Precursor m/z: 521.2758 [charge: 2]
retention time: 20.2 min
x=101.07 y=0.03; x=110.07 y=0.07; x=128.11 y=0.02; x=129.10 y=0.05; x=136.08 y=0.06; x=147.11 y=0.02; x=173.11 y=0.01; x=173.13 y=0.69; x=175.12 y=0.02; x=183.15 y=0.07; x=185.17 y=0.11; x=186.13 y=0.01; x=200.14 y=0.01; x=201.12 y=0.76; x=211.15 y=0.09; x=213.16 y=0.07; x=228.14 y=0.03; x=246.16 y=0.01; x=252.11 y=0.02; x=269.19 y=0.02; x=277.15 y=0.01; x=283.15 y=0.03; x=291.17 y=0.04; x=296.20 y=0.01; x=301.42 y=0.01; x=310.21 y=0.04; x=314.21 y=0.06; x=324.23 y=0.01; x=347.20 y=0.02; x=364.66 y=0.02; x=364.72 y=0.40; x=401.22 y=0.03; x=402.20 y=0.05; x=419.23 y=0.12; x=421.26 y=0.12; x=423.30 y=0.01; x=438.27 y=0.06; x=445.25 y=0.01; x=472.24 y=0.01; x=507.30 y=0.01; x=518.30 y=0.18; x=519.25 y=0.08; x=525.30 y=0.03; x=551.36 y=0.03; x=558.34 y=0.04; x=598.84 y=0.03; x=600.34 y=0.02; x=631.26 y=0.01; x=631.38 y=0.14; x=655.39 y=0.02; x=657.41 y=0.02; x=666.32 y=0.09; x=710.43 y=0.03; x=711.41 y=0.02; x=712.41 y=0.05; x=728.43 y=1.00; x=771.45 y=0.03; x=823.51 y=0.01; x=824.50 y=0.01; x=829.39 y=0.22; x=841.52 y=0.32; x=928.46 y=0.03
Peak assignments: 175.12 y1; 246.16 y2; 347.20 y3; 519.25 y5; 666.32 y6; 829.39 y7; 928.46 y8; 213.16 b2; 185.17 a2; 136.08 immonium Y
ID: IVYFGDTAR (fairly high)
Molecular formula: C48H72N12O14
Calculated monoisotopic mass: 1040.5291 Da
Precursor error: +7.6 ppm
Bond coverage: 7 of 8
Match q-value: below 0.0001
Source protein: Glutamate racemase (murI, A0A8S0XA50)
Neutral mass: 1040.537 Da
Stretches of unproven order: G5-D6
Apparently also in the isolation window: TVLPLVQSGK, charge 2, m/z 521.33; its peaks: 147.11 y1; 201.12 b2; 291.17 y3; 314.21 b3; 419.23 y4; 518.30 y5; 631.38 y6; 728.43 y7; 841.52 y8

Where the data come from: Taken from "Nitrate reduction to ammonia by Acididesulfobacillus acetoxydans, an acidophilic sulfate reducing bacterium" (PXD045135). The sample was taken from Acididesulfobacillus acetoxydans. Sample conditions: strain: DSM 29876; material: cells; medium: anoxic basal medium with glycerol and yeast extract; time: mid-exponential phase; treatment: nitrate as electron acceptor (20 mM nitrate). Digestion of the proteins employed trypsin. Mass spectrometer Orbitrap Exploris 480, fragmentation HCD.